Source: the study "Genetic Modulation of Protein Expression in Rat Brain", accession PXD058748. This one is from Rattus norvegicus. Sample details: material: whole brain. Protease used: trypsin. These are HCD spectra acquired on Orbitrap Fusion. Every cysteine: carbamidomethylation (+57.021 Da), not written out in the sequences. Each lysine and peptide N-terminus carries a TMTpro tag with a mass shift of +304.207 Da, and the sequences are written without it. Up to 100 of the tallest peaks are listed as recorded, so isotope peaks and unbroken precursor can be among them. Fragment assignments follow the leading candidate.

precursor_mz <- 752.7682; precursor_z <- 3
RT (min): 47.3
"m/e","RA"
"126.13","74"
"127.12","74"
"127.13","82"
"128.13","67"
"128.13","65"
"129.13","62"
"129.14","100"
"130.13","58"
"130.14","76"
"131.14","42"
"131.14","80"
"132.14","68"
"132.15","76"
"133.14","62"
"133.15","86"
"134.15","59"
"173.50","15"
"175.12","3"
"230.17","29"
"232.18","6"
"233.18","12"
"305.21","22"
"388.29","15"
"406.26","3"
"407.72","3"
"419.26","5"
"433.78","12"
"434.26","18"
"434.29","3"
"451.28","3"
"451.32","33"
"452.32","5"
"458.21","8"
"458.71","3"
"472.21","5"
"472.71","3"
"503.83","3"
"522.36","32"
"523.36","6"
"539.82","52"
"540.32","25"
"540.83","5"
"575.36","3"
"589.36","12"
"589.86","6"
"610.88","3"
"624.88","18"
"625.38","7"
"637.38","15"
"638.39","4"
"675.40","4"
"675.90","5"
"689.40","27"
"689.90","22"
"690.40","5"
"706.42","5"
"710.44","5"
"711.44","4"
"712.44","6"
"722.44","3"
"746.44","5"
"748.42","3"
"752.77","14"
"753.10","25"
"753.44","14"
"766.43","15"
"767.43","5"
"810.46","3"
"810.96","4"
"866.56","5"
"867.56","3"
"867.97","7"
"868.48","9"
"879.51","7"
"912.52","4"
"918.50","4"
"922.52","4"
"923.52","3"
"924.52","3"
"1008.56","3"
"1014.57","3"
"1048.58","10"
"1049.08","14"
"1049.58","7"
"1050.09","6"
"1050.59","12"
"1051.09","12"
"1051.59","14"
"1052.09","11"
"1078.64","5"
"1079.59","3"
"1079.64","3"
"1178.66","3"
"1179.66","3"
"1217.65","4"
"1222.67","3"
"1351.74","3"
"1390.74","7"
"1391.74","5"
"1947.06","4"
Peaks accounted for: 451.32 (y1 +K), 522.36 (y2 +A), 637.38 (y3 +D), 766.43 (y4 +E), 879.51 (y5 +I), 1008.56 (y6 +E), 1079.59 (y7 +A), 1178.66 (y8 +V), 1390.74 (y10 +PD), 434.26 (b1 +E), 866.56 (b2 +K), 433.78 (b2++), 1078.64 (b4 +PD), 539.82 (b4++), 589.36 (b5++ +V), 624.88 (b6++ +A), 689.40 (b7++ +E), 810.46 (b9++ +IE), 867.97 (b10++ +D), 748.42 (y4-H2O), 406.26 (a1), 752.77 (parent+++), 305.21 (whole tag), 126.13 (reporter ion), 127.12 (reporter ion), 127.13 (reporter ion), 128.13 (reporter ion), 128.13 (reporter ion), 129.13 (reporter ion), 129.14 (reporter ion), 130.13 (reporter ion), 130.14 (reporter ion), 131.14 (reporter ion), 131.14 (reporter ion), 132.14 (reporter ion), 132.15 (reporter ion), 133.14 (reporter ion), 133.15 (reporter ion), 134.15 (reporter ion), 434.29 (b2++ M+1), 452.32 (y1 M+1), 523.36 (y2 M+1), 540.32 (b4++ M+1), 540.83 (b4++ M+2), 589.86 (b5++ M+1), 625.38 (b6++ M+1), 638.39 (y3 M+1), 689.90 (b7++ M+1), 690.40 (b7++ M+2), 753.10 (parent+++ M+1), 753.44 (parent+++ M+2), 767.43 (y4 M+1), 810.96 (b9++ M+1), 867.56 (b2 M+1), 868.48 (b10++ M+1), 1079.64 (b4 M+1), 1179.66 (y8 M+1), 1391.74 (y10 M+1)
Possible identities:
* EKPDVAEIEDAK	99%
Mods: only the fixed ones
Precursor error: -0.1 ppm
Share of listed intensity explained: 85%
Bonds covered: 10 of 11